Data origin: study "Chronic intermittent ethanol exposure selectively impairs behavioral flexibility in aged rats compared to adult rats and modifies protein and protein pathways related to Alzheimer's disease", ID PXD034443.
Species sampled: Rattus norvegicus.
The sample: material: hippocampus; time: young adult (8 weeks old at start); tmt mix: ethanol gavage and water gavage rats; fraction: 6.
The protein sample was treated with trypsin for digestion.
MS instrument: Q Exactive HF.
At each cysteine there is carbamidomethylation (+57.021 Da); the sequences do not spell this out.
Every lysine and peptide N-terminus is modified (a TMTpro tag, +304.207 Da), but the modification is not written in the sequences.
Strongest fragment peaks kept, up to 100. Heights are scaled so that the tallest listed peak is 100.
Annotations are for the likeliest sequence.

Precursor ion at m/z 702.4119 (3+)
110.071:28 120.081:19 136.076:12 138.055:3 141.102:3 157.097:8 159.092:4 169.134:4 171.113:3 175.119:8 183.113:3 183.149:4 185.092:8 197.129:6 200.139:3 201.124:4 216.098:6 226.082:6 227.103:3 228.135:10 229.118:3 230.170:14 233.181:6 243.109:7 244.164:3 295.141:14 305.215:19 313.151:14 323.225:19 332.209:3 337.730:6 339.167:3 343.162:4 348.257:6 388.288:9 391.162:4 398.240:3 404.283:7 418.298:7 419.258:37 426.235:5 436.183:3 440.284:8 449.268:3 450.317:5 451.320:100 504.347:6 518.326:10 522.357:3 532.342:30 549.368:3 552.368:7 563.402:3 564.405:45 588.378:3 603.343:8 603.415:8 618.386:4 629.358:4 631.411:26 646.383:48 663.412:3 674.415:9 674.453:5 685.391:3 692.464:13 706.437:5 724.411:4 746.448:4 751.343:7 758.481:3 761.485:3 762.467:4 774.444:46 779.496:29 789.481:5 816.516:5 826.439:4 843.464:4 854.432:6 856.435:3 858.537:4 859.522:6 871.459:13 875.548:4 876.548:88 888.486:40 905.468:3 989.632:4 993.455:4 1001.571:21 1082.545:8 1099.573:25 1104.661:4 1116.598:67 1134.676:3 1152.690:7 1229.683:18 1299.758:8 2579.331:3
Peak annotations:
157.097: int. PS-28
185.092: int. PS
200.139: int. LN-28
201.124: int. LD-28
216.098: int. SQ
228.135: int. LN
229.118: int. LD
243.109: int. NQ
295.141: int. PSQ-18
305.215: whole tag
313.151: int. PSQ
343.162: int. NLD
419.258: b1
426.235: int. LPSQ
451.320: y1
504.347: a2
532.342: b2
564.405: y2
618.386: a3
629.358: b3-17
646.383: b3
674.453: y3-18
692.464: y3
746.448: a4
761.485: y4-18
762.467: y4-17
774.444: b4
779.496: y4
858.537: y5-18
859.522: y5-17
871.459: b5-17
876.548: y5
888.486: b5
989.632: y6
1001.571: b6
1099.573: b7-17
1104.661: y7
1116.598: b7
1229.683: b8
Peptide call: NLNQNLDLPSQIK (near certain)
Modified residues: only the fixed ones | Mass error: +0.1 ppm | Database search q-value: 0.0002 | Species: Rattus norvegicus | Observed mass: 2104.214 Da